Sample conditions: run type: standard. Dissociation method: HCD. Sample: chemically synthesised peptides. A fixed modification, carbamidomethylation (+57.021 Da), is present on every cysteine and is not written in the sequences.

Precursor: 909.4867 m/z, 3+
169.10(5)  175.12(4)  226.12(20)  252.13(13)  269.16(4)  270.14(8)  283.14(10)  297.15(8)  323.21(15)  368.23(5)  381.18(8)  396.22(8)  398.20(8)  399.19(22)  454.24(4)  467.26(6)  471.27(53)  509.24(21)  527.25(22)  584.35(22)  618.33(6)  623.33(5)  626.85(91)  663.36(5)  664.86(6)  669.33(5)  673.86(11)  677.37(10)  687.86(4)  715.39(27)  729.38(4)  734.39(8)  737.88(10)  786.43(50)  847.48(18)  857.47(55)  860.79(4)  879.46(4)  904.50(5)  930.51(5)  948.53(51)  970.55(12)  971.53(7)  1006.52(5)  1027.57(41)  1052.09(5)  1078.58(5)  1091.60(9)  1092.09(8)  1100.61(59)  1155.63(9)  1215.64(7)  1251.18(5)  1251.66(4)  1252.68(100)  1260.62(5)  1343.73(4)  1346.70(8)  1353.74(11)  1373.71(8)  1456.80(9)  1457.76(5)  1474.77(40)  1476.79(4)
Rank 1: GAPATEPPKPGWALTPQGLAAMLPAQR
Probability correct: 0.99
Alternative assignments: none close
Precursor error: +0.3 ppm
Measured neutral mass: 2725.438 Da
Order not shown by the fragments: G1-P3, P8-A13, P24-Q26
Fragment ions: 169.10 internal AP, 175.12 y1, 226.12 b3, 252.13 internal PAT-H2O, 269.16 a4, 270.14 internal PAT, 283.14 internal PQG, 297.15 b4, 323.21 internal PPK, 396.22 internal PQGL, 398.20 b5, 399.19 internal PATE, 454.24 y4-NH3, 467.26 internal PQGLA, 471.27 y4, 509.24 b6-H2O, 527.25 b6, 584.35 y5, 618.33 y12-NH3^2, 626.85 y12^2, 663.36 internal PPKPGW, 677.37 y13^2, 715.39 y6, 737.88 b15^2, 786.43 y7, 857.47 y8, 970.55 y9, 1006.52 b21^2, 1027.57 y10, 1052.09 y20^2, 1091.60 y21-H2O^2, 1092.09 y21-NH3^2, 1100.61 y21^2, 1155.63 y11, 1215.64 y23^2, 1251.18 y24^2, 1252.68 y12, 1260.62 b13, 1353.74 y13, 1373.71 b14, 1457.76 b15-NH3, 1474.77 b15